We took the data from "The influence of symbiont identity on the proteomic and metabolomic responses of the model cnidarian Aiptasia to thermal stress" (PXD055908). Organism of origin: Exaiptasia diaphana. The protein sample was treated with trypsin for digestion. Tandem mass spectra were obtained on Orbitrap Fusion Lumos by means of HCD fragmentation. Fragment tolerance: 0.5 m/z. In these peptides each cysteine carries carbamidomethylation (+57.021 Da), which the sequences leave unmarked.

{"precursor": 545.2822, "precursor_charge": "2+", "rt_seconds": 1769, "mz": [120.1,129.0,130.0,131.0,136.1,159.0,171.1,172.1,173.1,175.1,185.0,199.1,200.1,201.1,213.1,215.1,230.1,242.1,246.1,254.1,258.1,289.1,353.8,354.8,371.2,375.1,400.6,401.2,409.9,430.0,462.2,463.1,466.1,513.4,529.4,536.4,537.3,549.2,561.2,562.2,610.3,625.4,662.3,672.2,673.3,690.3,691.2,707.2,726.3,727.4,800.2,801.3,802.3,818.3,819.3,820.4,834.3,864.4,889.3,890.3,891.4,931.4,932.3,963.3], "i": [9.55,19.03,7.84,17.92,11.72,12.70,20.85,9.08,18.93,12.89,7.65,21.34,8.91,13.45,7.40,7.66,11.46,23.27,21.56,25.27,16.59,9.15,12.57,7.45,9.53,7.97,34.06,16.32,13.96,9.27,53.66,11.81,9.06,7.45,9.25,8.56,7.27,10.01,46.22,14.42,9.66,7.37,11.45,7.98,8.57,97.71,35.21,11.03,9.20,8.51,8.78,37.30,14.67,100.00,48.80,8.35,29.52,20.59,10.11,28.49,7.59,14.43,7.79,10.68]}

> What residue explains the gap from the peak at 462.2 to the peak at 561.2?
Here the gap is 99.0, a match for valine (V) with its residue mass of 99.1.

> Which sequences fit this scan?
1) ASIQEVSEAR [0.99]

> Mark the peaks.
y(1) (175.1); y(2) (246.1); y(3) (375.1); y(4) (462.2); y(5) (561.2); y(6) (690.3); y(7) (818.3); y(7)²⁺ (409.9); y(8) (931.4); b(2) (159.0); y(6)-H2O (672.2); y(6)-NH3 (673.3); b(3)-H2O (254.1); b(6)-H2O (610.3); a(2) (131.0); parent-H2O²⁺ (536.4); y(4) M+1 (463.1); y(5) M+1 (562.2); y(6) M+1 (691.2); y(7) M+1 (819.3); y(8) M+1 (932.3)

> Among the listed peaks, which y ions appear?
y1, y2, y3, y4, y5, y6, y7 and y8.